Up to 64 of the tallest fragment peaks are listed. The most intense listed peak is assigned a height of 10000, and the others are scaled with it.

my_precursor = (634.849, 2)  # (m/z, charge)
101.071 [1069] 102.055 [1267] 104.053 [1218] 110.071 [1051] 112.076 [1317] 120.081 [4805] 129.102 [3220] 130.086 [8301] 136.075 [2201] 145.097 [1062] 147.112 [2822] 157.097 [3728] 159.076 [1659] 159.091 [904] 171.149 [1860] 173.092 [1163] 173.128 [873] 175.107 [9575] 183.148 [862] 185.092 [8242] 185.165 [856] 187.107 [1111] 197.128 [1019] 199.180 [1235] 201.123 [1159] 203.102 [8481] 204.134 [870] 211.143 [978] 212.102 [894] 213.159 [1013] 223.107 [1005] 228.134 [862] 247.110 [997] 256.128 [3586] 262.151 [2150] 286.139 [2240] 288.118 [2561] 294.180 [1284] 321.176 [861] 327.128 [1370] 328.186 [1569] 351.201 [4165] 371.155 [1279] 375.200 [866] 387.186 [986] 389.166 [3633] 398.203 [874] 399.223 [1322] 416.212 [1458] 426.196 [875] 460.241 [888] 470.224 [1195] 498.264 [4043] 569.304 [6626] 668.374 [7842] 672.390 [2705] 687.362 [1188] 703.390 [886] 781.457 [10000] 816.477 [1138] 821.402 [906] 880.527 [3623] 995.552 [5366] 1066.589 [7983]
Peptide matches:
#1 TTADVIVAFGFK	0.99
PTMs: none | Chemical formula: C60H93N13O17 | Explained intensity: 71% | Cleavages seen: 9 of 11 | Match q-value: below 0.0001 | From protein: 40S ribosomal protein S24 (LOC116302886, A0A6P8IMU6) | Protein positions: 51-62 | Neutral mass: 1267.683 Da | Residues whose order the peaks leave open: A8-F9
What each peak is:
mz,ion
120.08,immonium F
129.10,y1-H2O
130.09,y1-NH3
145.10,int TA-CO
147.11,y1
173.09,int TA
175.11,a2
185.09,b2-H2O
185.17,int VI-CO
203.10,b2
213.16,int VI
256.13,b3-H2O
286.14,int ADV
288.12,int TAD
294.18,y2
328.19,int DVI
351.20,y3
371.16,b4-H2O
375.20,int VAFG
387.19,int TADV
389.17,b4
399.22,int ADVI
470.22,b5-H2O
569.30,y5
668.37,y6
781.46,y7
880.53,y8
995.55,y9
1066.59,y10

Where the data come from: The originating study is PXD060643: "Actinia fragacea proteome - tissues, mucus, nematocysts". Sample: Actinia fragacea. Recorded for this sample: material: nematocysts; extract: SDT buffer protein extract, trypsin digest. The digest was prepared with trypsin. Instrument | Q Exactive HF.